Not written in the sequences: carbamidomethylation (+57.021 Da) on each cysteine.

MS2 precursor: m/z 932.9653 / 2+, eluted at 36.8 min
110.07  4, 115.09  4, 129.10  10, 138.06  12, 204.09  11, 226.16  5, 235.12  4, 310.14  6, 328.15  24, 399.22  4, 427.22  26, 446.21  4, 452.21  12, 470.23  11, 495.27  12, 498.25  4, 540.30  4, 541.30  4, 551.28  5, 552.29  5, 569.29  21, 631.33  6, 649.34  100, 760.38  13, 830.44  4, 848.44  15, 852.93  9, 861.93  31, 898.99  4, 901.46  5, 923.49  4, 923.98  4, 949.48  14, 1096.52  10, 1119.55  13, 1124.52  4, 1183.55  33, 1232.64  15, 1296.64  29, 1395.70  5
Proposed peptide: AAPTEVLSM[Oxidation]TAQPGPGHGK
Est. probability: 99%
PTMs: oxidation on M9; Chemical formula: C79H129N23O27S; Monoisotopic mass: 1863.9149 Da; Precursor error: +0.6 ppm; Explained intensity: 86%; Bonds covered: 10 of 18; Source protein: Phosphatidylinositol 4-phosphate 5-kinase type-1 gamma (PIP5K1C, O60331); Location: 38-56; Precursor neutral mass: 1863.916 Da; Residues the ladder does not order: P3-E5, A11-Q12, P15-K19
What each peak is:
110.07  4 "immonium H", 115.09  4 "a(2)", 129.10  10 "y(1)-H2O", 138.06  12 "unknown", 204.09  11 "unknown", 226.16  5 "unknown", 235.12  4 "unknown", 310.14  6 "int. PTE-H2O", 328.15  24 "int. PTE", 399.22  4 "unknown", 427.22  26 "int. PTEV", 446.21  4 "int. PGPGH", 452.21  12 "b(5)-H2O", 470.23  11 "b(5)", 495.27  12 "y(5)", 498.25  4 "unknown", 540.30  4 "int. PTEVL", 541.30  4 "a(6)", 551.28  5 "b(6)-H2O", 552.29  5 "y(6)", 569.29  21 "b(6)", 631.33  6 "unknown", 649.34  100 "y(7)", 760.38  13 "y(8)-NH3", 830.44  4 "unknown", 848.44  15 "y(9)", 852.93  9 "y(17)-H2O(2+)", 861.93  31 "y(17)(2+)", 898.99  4 "unknown", 901.46  5 "unknown", 923.49  4 "unknown", 923.98  4 "unknown", 949.48  14 "y(10)", 1096.52  10 "y(11)", 1119.55  13 "y(12)-CH4SO", 1124.52  4 "unknown", 1183.55  33 "y(12)", 1232.64  15 "y(13)-CH4SO", 1296.64  29 "y(13)", 1395.70  5 "y(14)"

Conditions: Biological source: Homo sapiens. Experimental condition: material: bladder tissue; method: LC-MS/MS, Q Exactive HF. The digest was prepared with trypsin. Fragmentation: HCD.